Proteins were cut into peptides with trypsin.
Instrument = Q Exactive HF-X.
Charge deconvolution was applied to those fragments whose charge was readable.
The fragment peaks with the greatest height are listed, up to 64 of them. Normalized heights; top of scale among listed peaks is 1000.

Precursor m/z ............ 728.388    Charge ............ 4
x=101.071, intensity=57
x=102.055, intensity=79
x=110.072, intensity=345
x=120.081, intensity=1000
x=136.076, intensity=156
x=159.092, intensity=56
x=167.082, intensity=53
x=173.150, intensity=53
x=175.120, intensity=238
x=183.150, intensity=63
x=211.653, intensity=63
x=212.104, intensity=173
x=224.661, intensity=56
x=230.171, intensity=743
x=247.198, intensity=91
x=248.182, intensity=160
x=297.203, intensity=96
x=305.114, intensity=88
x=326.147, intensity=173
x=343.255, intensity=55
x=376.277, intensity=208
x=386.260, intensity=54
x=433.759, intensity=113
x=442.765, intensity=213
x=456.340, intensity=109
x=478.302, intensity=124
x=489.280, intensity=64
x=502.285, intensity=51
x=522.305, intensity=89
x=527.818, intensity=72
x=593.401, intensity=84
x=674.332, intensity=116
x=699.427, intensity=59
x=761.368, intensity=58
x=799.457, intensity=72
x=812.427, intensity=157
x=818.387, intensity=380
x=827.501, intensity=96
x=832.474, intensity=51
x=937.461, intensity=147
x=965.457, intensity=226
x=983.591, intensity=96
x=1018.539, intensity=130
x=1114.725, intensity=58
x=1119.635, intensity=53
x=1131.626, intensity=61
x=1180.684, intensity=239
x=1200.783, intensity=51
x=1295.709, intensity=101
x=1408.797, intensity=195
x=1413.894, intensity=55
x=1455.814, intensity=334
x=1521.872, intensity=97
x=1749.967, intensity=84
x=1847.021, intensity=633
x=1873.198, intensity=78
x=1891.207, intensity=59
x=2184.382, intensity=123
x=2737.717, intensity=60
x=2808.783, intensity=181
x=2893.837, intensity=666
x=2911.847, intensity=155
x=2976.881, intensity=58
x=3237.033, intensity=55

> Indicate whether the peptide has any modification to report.
Yes. Modification entry: a TMT 6/10/11-plex tag on the N-terminus.

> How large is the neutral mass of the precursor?
2909.523 Da. Working: subtract the proton mass 1.00728 from the m/z, then multiply by 4.

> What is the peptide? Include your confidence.
(tmt)-NASGDSGFVPNNILDIVRPPESGLGR
Assignment confidence: 99%

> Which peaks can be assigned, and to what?
120.081 [imm(F)], 230.171 [whole tag], 1847.021 [y17], 818.387 [b7], 1180.684 [y11], 175.120 [y1], 965.457 [b8], 1408.797 [y13], 326.147 [int(PNN)], 812.427 [y8], 937.461 [a8], 674.332 [b5], 1295.709 [y12], 1521.872 [y14], 1749.967 [y16], 102.055 [imm(E)], 489.280 [y5], 761.368 [b6], 502.285 [b3]